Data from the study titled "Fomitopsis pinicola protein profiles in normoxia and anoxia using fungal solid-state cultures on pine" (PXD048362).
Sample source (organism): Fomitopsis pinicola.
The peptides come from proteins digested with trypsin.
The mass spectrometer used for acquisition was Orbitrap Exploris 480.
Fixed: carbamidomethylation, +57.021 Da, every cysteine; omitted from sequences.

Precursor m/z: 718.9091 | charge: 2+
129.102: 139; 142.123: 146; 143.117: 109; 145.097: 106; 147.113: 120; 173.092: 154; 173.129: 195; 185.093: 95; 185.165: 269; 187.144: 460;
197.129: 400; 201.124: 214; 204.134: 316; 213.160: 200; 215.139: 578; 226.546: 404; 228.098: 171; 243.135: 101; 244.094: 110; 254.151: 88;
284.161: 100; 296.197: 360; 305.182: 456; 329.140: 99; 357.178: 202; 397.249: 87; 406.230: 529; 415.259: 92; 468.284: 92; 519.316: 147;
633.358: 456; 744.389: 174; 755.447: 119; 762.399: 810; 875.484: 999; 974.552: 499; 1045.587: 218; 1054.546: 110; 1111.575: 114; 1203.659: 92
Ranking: {"LVLGPDSPALLEGR": "90%"}
Modifications: none; Chemical formula: C64H109N17O20; Matched intensity: 8%; Bonds covered: 4 of 13; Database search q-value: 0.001; Precursor neutral mass: 1435.804 Da
Fragment assignments: 185.165 a2, 213.160 b2, 755.447 y7, 1111.575 y11, 1054.546 y10
Probable second peptide in the scan: LTVTASSTTSGTAVIENLTTGK/3 at m/z 718.05, with 147.113 y1, 204.134 y2, 215.139 b2, 305.182 y3, 406.230 y4, 519.316 y5, 633.358 y6, 762.399 y7, 875.484 y8, 974.552 y9, 1045.587 y10, 1203.659 y12